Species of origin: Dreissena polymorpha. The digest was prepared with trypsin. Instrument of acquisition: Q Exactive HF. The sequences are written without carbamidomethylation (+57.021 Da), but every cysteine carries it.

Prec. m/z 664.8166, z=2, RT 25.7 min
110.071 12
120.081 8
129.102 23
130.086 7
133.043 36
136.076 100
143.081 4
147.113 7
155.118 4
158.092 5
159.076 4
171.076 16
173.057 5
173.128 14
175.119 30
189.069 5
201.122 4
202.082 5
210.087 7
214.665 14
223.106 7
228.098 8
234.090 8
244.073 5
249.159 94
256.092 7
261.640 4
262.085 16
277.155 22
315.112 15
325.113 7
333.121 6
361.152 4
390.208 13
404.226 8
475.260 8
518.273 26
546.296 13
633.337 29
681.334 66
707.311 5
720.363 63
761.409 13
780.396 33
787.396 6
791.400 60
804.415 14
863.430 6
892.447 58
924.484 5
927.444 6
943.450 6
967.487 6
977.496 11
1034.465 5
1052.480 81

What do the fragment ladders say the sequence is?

For the precursor at m/z 664.8166 in charge state 2+, the neutral mass is 1327.619 Da.

The y ions, taken from the C-terminus, build up from water plus a proton (19.018):
y1 175.119: +156.101 = R
y? 404.226: +229.107 = a gap, perhaps Q + T
y? 475.260: +71.034 = A
y? 546.296: +71.036 = A
y? 633.337: +87.041 = S
y? 720.363: +87.026 = S
y? 791.400: +71.037 = A
y? 892.447: +101.047 = T
y? 1052.480: +160.033 = C(+57.02)
Between the last y ion and the whole peptide (MH+): 276.15 = a gap, perhaps L/I + Y

The steps fix {276.15}CTASSAA{229.107}R, where a mass stands for residues that they leave open.

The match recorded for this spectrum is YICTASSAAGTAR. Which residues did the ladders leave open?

YI weighs 276.147, for the gap of 276.15.
GTA weighs 229.106, for the gap of 229.107.
Peptide mass: 1327.619 Da (calculated).

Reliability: firm, 99%
Labelled peaks:
imm(C(cam)): 133.043
imm(Y): 136.076
int. AA: 143.081
y1-17: 158.092
int. AS: 159.076
y1: 175.119
int. CT-28: 234.090
int. CT-18: 244.073
a2: 249.159
int. CT: 262.085
b2: 277.155
int. CTA-18: 315.112
int. CTA: 333.121
y4: 404.226
y5: 475.260
y6: 546.296
y7: 633.337
y8: 720.363
y9: 791.400
y10: 892.447
y11-18: 1034.465
y11: 1052.480